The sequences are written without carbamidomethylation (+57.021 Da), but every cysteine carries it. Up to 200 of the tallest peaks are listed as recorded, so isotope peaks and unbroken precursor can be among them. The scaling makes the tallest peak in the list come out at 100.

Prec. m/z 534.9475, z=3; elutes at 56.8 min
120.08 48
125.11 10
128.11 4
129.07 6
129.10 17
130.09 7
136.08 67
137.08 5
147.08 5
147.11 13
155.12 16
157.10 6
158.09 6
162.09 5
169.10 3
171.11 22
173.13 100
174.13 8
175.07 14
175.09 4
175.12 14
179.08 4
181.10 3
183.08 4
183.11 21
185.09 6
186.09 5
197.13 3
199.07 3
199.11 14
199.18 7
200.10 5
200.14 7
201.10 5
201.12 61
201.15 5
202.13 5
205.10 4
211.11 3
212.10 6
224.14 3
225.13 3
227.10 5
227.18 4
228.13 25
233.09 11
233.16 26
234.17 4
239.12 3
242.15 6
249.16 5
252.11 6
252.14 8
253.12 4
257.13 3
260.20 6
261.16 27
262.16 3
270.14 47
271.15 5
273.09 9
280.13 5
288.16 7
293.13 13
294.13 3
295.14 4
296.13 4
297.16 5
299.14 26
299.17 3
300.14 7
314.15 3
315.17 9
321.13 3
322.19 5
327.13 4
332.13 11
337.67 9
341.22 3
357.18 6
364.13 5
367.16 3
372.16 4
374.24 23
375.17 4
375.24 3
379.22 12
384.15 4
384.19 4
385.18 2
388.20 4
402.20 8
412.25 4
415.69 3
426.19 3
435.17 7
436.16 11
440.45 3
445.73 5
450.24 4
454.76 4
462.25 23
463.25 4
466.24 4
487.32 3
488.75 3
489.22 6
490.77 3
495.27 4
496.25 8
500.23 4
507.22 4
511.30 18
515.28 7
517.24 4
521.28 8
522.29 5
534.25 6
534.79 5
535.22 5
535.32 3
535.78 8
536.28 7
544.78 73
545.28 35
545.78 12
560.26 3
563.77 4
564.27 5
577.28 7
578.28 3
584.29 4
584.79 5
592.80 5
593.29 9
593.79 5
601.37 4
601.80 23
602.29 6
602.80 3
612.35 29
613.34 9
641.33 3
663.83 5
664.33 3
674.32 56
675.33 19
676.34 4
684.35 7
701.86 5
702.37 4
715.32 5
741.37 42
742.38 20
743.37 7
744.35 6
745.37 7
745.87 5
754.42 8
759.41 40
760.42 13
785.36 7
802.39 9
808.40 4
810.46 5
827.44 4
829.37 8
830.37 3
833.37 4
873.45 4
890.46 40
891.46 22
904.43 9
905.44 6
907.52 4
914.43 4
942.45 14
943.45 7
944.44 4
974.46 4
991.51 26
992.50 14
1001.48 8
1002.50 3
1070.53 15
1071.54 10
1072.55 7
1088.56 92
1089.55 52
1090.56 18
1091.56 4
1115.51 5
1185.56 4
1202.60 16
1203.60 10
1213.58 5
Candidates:
  LSSLNPTMFTHNLK 0.99
Matched intensity: 52% | Backbone bonds with an ion: 12 of 13 | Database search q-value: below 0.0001 | Protein's organism: Dicentrarchus labrax
Peak identities:
m/z 173.13: a2
m/z 1088.56: y9
m/z 544.78: y9^2+
m/z 201.12: b2
m/z 1089.55: y9 isotope
m/z 120.08: immonium F
m/z 270.14: b3-H2O
m/z 759.41: y6
m/z 890.46: y7
m/z 545.28: y9^2+ isotope
m/z 228.13: int LN
m/z 601.80: y10^2+
m/z 374.24: y3
m/z 171.11: int PT-CO
m/z 891.46: y7 isotope
m/z 183.11: b2-H2O
m/z 1090.56: y9 2nd isotope
m/z 511.30: y4
m/z 129.10: y1-H2O
m/z 1202.60: y10
m/z 1070.53: y9-H2O
m/z 175.07: int SS
m/z 199.11: int PT
m/z 147.11: y1
m/z 760.42: y6 isotope
m/z 545.78: y9^2+ 2nd isotope
m/z 233.09: int TM
m/z 1203.60: y10 isotope
m/z 1071.54: y9-H2O isotope
m/z 593.29: y10-NH3^2+
m/z 315.17: int SLN
m/z 174.13: a2 isotope
m/z 402.20: int SSLN
m/z 496.25: y8^2+
m/z 745.37: y13^2+
m/z 130.09: y1-NH3
m/z 288.16: b3
m/z 200.14: int LN-CO
m/z 1072.55: y9-H2O 2nd isotope
m/z 515.28: b5
m/z 212.10: int NP
m/z 260.20: y2
m/z 252.11: int HN
m/z 297.16: int SLN-H2O
m/z 593.79: y10-NH3^2+ isotope
m/z 592.80: y10-H2O^2+
m/z 715.32: int PTMFTH
m/z 147.08: int SS-CO
m/z 745.87: y13^2+ isotope
m/z 701.86: y12^2+
m/z 202.13: b2 isotope
m/z 271.15: b3-H2O isotope
m/z 445.73: y7^2+
m/z 205.10: int TM-CO
m/z 1091.56: y9 3rd isotope
m/z 500.23: int FTHN
m/z 974.46: b9-NH3
m/z 1185.56: y10-NH3
m/z 466.24: int THNL
m/z 239.12: int TH
m/z 375.24: y3 isotope
m/z 181.10: int PT-H2O
Likely also present: YYGYAGAFR (2+, m/z 534.25): y1 175.12, y2 322.19, b2 327.13, y5 521.28, y6 684.35, y7 741.37, y8 904.43

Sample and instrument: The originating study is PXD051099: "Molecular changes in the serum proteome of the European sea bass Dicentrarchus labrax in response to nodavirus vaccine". The specimen is from Dicentrarchus labrax. Sample details: material: blood serum. Cleaved with trypsin. Measured on Orbitrap Exploris 480.